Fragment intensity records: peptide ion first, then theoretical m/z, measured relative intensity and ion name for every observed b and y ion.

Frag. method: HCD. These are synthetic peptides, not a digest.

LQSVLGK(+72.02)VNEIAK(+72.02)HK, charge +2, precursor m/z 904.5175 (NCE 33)
147.113 : 45.0 <y1>
242.150 : 72.8 <b2>
284.172 : 27.6 <y2>
329.182 : 47.6 <b3>
428.250 : 16.8 <b4>
484.288 : 26.8 <y3>
541.334 : 4.5 <b5>
555.325 : 33.5 <y4>
634.354 : 8.1 <y10^2+>
668.409 : 14.5 <y5>
690.896 : 9.6 <y11^2+>
783.946 : 7.4 <y13^2+>
797.452 : 9.9 <y6>
798.472 : 16.4 <b7>
911.495 : 43.7 <y7>
1010.563 : 47.1 <y8>
1011.583 : 24.6 <b9>
1140.626 : 4.4 <b10>
1210.679 : 15.1 <y9>
1253.710 : 3.4 <b11>
1267.700 : 100.0 <y10>
1380.785 : 60.3 <y11>
1479.853 : 9.7 <y12>
1566.885 : 32.6 <y13>

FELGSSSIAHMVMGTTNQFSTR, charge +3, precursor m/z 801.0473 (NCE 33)
175.119 : 15.5 <y1>
276.167 : 3.3 <y2>
277.118 : 100.0 <b2>
363.199 : 10.7 <y3>
390.202 : 3.6 <b3>
510.267 : 10.8 <y4>
515.254 : 3.4 <b10^2+>
571.767 : 2.9 <y10^2+>
638.326 : 7.9 <y5>
752.369 : 14.9 <y6>
755.350 : 13.5 <y13^2+>
790.869 : 7.3 <y14^2+>
847.411 : 2.4 <y15^2+>
853.416 : 17.8 <y7>
890.927 : 7.3 <y16^2+>
934.443 : 5.4 <y17^2+>
954.464 : 12.7 <y8>
977.959 : 6.5 <y18^2+>
1006.470 : 34.5 <y19^2+>
1011.485 : 47.2 <y9>
1063.012 : 52.8 <y20^2+>
1127.533 : 5.4 <y21^2+>
1142.526 : 68.7 <y10>
1160.541 : 2.9 <b11>
1241.594 : 59.8 <y11>
1372.635 : 47.2 <y12>
1509.694 : 36.4 <y13>
1580.731 : 18.0 <y14>
1780.847 : 3.2 <y16>

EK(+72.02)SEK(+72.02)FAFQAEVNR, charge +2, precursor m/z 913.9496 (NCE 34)
175.119 : 42.8 <y1>
289.162 : 14.1 <y2>
330.166 : 25.1 <b2>
388.230 : 16.5 <y3>
417.198 : 27.6 <b3>
517.273 : 17.3 <y4>
588.310 : 25.9 <y5>
716.369 : 22.8 <y6>
863.437 : 49.6 <y7>
893.425 : 15.1 <b6>
934.474 : 66.5 <y8>
1081.542 : 100.0 <y9>
1281.659 : 40.2 <y10>
1410.701 : 21.7 <y11>
1497.733 : 54.9 <y12>